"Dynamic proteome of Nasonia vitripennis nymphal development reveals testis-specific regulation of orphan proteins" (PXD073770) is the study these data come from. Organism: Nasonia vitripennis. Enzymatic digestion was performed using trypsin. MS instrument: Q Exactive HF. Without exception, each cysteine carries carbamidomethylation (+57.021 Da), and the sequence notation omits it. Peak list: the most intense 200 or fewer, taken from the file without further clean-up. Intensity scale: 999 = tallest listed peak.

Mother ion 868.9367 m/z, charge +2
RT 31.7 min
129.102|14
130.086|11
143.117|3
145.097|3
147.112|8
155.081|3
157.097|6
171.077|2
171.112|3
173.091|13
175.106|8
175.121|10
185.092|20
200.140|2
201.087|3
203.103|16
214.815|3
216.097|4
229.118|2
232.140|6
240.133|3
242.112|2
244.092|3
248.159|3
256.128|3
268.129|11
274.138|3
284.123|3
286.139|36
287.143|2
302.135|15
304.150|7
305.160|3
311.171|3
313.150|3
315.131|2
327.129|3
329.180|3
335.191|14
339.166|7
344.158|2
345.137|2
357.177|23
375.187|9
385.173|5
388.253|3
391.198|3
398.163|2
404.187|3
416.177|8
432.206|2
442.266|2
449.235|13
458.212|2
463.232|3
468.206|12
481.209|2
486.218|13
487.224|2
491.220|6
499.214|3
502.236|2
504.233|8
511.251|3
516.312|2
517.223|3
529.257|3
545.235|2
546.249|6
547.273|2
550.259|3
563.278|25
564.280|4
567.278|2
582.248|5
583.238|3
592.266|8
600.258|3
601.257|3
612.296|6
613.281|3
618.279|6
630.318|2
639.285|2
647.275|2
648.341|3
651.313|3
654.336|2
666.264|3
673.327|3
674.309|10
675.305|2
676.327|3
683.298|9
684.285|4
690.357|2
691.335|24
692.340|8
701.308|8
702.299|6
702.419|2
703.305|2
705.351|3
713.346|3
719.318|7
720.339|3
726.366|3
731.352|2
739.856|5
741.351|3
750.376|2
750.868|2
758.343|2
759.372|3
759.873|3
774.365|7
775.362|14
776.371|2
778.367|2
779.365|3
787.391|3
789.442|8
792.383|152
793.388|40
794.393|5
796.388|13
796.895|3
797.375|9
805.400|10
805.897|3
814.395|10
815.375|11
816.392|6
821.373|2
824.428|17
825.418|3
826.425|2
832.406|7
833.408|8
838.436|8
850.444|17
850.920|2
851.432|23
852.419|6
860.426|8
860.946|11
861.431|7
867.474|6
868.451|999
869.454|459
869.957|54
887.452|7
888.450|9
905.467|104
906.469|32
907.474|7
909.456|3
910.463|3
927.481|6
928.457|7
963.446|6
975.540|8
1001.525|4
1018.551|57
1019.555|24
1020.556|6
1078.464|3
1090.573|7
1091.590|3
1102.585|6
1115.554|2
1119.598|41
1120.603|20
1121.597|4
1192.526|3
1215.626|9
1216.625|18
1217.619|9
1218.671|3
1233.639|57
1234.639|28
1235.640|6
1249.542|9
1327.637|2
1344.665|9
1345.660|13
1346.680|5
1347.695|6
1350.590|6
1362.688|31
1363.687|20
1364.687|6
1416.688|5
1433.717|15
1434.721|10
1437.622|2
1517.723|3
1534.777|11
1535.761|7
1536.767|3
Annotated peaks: y1-H2O (129.102) | y1-NH3 (130.086) | internal-TA-CO (145.097) | y1 (147.112) | internal-TA-H2O (155.081) | internal-TA (173.091) | a2 (175.106) | b2-H2O (185.092) | internal-AE (201.087) | b2 (203.103) | internal-NT (216.097) | internal-EN (244.092) | y2 (248.159) | internal-TTA-H2O (256.128) | internal-TTA (274.138) | internal-TAE-H2O (284.123) | b3-H2O (286.139) | b3-H2O isotope (287.143) | internal-TAE (302.135) | b3 (304.150) | internal-NTL-H2O (311.171) | internal-AEN (315.131) | internal-ENT-H2O (327.129) | internal-NTL (329.180) | y3 (335.191) | internal-TQN (344.158) | internal-ENT (345.137) | b4-H2O (357.177) | b4 (375.187) | internal-TAEN (416.177) | y4-NH3 (432.206) | internal-NTLI (442.266) | y4 (449.235) | b5-H2O (486.218) | b5-H2O isotope (487.224) | b5 (504.233) | y5-NH3 (546.249) | y5 (563.278) | y5 isotope (564.280) | b6-H2O (600.258) | b6 (618.279) | y6-H2O (673.327) | y6-NH3 (674.309) | y6 (691.335) | y6 isotope (692.340) | b7-H2O (701.308) | b7-NH3 (702.299) | b7-NH3 isotope (703.305) | b7 (719.318) | y14-NH3++ (759.372) | y14-NH3++ isotope (759.873) | y7-H2O (774.365) | y7-NH3 (775.362) | y7-NH3 isotope (776.371) | y7 (792.383) | y7 isotope (793.388) | y7 2nd isotope (794.393) | b8-H2O (814.395) | b8-NH3 (815.375) | b8 (832.406) | precursor-NH3++ (860.426) | y8-H2O (887.452) | y8-NH3 (888.450) | y8 (905.467) | y8 isotope (906.469) | y8 2nd isotope (907.474) | b9-H2O (927.481) | b9-NH3 (928.457) | y9-NH3 (1001.525) | y9 (1018.551) | y9 isotope (1019.555) | y9 2nd isotope (1020.556) | y10 (1119.598) | y10 isotope (1120.603) | y10 2nd isotope (1121.597) | y11-H2O (1215.626) | y11-NH3 (1216.625) | y11-NH3 isotope (1217.619) | y11 (1233.639) | y11 isotope (1234.639) | y11 2nd isotope (1235.640) | y12-H2O (1344.665) | y12-NH3 (1345.660) | y12 (1362.688) | y12 isotope (1363.687) | y12 2nd isotope (1364.687) | y13-NH3 (1416.688) | y13 (1433.717) | y13 isotope (1434.721) | y14 (1534.777)
Sequence: TTTAENTLITQNNSTK (high, 99%)
Modified residues: none; Formula: C70H121N21O30; Monoisotopic mass: 1735.8588 Da; Precursor error: +0.0 ppm; Explained intensity: 38%; Bonds covered: 14 of 15; Protein match: Uncharacterized protein (A0A7M6W8J7); Taxon: Nasonia vitripennis; Neutral mass: 1735.859 Da